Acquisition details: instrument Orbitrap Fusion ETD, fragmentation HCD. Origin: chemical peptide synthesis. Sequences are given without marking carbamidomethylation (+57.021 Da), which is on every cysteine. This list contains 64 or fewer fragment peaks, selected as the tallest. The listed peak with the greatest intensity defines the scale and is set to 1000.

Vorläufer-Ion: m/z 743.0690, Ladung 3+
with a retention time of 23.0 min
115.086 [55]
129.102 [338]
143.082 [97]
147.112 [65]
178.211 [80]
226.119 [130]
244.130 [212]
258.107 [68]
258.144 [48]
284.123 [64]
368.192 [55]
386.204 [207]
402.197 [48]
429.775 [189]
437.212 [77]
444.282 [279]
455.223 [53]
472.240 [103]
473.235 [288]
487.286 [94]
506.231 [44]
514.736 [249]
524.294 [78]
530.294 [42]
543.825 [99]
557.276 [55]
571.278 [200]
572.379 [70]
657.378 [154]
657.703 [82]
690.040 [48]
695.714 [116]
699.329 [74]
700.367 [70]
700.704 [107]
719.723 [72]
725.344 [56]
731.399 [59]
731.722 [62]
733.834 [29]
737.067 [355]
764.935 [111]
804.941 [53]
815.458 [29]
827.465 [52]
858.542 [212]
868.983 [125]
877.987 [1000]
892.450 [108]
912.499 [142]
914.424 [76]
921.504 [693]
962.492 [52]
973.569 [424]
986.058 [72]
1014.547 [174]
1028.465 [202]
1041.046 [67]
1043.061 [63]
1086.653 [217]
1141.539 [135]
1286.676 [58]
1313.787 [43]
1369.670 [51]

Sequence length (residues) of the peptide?
Length: 21 residues.

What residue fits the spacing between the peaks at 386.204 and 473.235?
The gap equals 87.031 and corresponds to serine (S), which has a residue mass of 87.032.

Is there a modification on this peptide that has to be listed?
No, none.

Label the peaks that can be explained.
147.112,y1 +K
444.282,y4 +PSL
572.379,y5 +K
858.542,y8 +GTK
429.775,y8++
973.569,y9 +D
487.286,y9++
1086.653,y10 +I
543.825,y10++
1313.787,y12 +NL
764.935,y14++ +SQ
877.987,y16++ +PE
921.504,y17++ +S
657.378,y18+++ +K
1043.061,y19++ +D
695.714,y19+++
143.082,b2 +AA
258.107,b3 +D
386.204,b4 +K
473.235,b5 +S
699.329,b7 +PE
914.424,b9 +SQ
1028.465,b10 +N
514.736,b10++
1141.539,b11 +L
571.278,b11++
1369.670,b13 +ID
892.450,b17++
1041.046,b20++ +PSL
129.102,y1-H2O
868.983,y16-H2O++
912.499,y17-H2O++
368.192,b4-H2O
455.223,b5-H2O
506.231,b10-NH3++
115.086,a2
737.067,prec-H2O+++
244.130,DK internal
402.197,ADKS internal
657.703,y18+++ M+1

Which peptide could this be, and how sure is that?
AADKSPESQNLIDGTKKPSLK
Confidence in the match: firm